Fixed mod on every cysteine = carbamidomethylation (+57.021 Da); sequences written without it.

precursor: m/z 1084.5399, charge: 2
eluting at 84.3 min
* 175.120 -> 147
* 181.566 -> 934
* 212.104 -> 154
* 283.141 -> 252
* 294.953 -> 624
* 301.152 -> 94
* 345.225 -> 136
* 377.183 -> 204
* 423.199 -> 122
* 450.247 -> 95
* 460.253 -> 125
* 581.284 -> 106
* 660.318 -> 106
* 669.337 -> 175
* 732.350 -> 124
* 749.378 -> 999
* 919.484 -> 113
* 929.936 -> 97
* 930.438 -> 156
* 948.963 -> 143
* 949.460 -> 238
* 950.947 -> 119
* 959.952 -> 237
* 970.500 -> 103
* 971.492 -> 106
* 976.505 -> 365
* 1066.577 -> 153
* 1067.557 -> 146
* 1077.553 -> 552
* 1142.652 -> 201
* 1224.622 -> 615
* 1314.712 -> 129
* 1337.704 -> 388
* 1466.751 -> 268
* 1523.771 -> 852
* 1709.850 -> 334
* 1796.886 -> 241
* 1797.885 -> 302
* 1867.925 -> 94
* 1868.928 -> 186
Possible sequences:
#1 AAGTASWGELFTGK(+42.01)PAMFQR [firm]
Mods: acetylation on K14; Theoretical neutral mass: 2167.0521 Da; Mass error: +6.1 ppm; Bonds covered: 14 of 19; Protein match: Low-affinity glucose transporter HXT1 (HXT1, P32465); Protein positions: 305-324; Protein's organism: Saccharomyces cerevisiae; Precursor neutral mass: 2167.065 Da; Residues whose order the peaks leave open: A1-T4, P15-A16, F18-Q19
Peak annotations:
* 175.120 -> 147 <y1>
* 181.566 -> 934 <unknown>
* 212.104 -> 154 <unknown>
* 283.141 -> 252 <b4-H2O>
* 294.953 -> 624 <unknown>
* 301.152 -> 94 <b4>
* 345.225 -> 136 <unknown>
* 377.183 -> 204 <unknown>
* 423.199 -> 122 <unknown>
* 450.247 -> 95 <y3>
* 460.253 -> 125 <unknown>
* 581.284 -> 106 <y4>
* 660.318 -> 106 <unknown>
* 669.337 -> 175 <unknown>
* 732.350 -> 124 <y6-NH3>
* 749.378 -> 999 <y6>
* 919.484 -> 113 <y7>
* 929.936 -> 97 <unknown>
* 930.438 -> 156 <unknown>
* 948.963 -> 143 <unknown>
* 949.460 -> 238 <unknown>
* 950.947 -> 119 <unknown>
* 959.952 -> 237 <unknown>
* 970.500 -> 103 <unknown>
* 971.492 -> 106 <unknown>
* 976.505 -> 365 <y8>
* 1066.577 -> 153 <unknown>
* 1067.557 -> 146 <unknown>
* 1077.553 -> 552 <y9>
* 1142.652 -> 201 <unknown>
* 1224.622 -> 615 <y10>
* 1314.712 -> 129 <unknown>
* 1337.704 -> 388 <y11>
* 1466.751 -> 268 <y12>
* 1523.771 -> 852 <y13>
* 1709.850 -> 334 <y14>
* 1796.886 -> 241 <y15>
* 1797.885 -> 302 <y15 isotope>
* 1867.925 -> 94 <y16>
* 1868.928 -> 186 <y16 isotope>

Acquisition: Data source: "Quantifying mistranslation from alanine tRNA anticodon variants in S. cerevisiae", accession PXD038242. Species sampled: Saccharomyces cerevisiae. Recorded for this sample: material: cells; medium: medium lacking leucine and uracil. The digest was prepared with trypsin. Which instrument and fragmentation? Orbitrap Eclipse and HCD.